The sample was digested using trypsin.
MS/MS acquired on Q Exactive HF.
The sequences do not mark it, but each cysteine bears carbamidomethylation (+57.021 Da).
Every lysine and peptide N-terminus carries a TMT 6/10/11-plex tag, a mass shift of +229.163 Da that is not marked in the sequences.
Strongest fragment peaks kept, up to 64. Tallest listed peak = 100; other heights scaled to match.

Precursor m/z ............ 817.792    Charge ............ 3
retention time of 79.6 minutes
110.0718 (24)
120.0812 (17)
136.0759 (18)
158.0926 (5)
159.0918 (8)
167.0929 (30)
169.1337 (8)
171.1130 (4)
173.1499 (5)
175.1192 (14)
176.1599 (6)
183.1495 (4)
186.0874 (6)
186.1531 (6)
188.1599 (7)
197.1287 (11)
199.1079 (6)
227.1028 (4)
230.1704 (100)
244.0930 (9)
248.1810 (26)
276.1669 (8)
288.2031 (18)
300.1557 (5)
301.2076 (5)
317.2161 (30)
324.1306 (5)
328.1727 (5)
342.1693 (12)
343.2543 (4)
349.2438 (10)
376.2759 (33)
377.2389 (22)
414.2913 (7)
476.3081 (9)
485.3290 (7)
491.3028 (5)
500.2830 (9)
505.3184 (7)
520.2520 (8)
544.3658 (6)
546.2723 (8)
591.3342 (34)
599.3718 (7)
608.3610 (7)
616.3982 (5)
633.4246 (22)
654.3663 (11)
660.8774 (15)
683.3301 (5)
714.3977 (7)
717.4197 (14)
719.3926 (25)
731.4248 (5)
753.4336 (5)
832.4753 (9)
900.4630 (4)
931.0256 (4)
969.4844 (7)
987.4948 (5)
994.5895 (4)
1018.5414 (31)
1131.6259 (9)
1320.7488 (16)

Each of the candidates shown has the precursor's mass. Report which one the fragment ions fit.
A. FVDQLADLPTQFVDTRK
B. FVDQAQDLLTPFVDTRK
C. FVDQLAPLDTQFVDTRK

FVDQLADLPTQFVDTRK, listed as A.

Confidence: confident, 99%
Peak assignments:
m/z 120.0812: Imm-F
m/z 230.1704: intact tag
m/z 300.1557: internal LAD
m/z 317.2161: y3++
m/z 349.2438: a1+
m/z 376.2759: y1+
m/z 377.2389: b1+
m/z 476.3081: b2+
m/z 591.3342: b3+
m/z 616.3982: y3-NH3+
m/z 633.4246: y3+
m/z 660.8774: y9++
m/z 717.4197: y10++
m/z 719.3926: b4+
m/z 731.4248: y4-NH3+
m/z 832.4753: b5+
m/z 931.0256: y14++
m/z 994.5895: y6+
m/z 1018.5414: b7+
m/z 1131.6259: b8+
m/z 1320.7488: y9+